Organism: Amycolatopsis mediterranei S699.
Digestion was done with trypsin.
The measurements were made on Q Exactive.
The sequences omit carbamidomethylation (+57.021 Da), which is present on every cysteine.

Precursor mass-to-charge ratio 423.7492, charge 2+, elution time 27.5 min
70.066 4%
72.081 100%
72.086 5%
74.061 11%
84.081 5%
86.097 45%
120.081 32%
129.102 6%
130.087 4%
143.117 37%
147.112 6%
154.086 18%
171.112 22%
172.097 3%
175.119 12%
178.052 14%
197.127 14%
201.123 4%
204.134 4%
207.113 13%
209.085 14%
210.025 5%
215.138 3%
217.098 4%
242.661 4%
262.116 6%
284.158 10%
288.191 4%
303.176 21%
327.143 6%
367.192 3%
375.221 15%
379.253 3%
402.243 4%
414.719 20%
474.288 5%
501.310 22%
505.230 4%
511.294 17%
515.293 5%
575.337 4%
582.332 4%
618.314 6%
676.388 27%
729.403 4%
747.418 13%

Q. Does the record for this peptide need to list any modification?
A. No.

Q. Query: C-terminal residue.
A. K (lysine).

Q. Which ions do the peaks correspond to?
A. 147.11 = y1 +K, 375.22 = y3 +LD, 474.29 = y4 +V, 575.34 = y5 +T, 676.39 = y6 +T, 747.42 = y7 +A, 171.11 = b2 +VA, 129.10 = y1-H2O, 130.09 = y1-NH3, 729.40 = y7-H2O, 143.12 = a2, 201.12 = TV internal, 72.08 = imm V, 74.06 = imm T, 84.08 = imm K-NH3, 86.10 = imm L/I

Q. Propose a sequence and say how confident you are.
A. VATTVLDK
Est. probability: 0.99
Runners-up: n/a

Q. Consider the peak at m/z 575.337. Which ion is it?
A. At m/z 575.337: y5, corresponding to the last 5 residues (TVLDK), charge 1+.

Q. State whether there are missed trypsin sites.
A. Missed sites: 0.

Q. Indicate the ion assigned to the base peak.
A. The ion at m/z 72.081 is imm V, corresponding to the immonium ion of valine.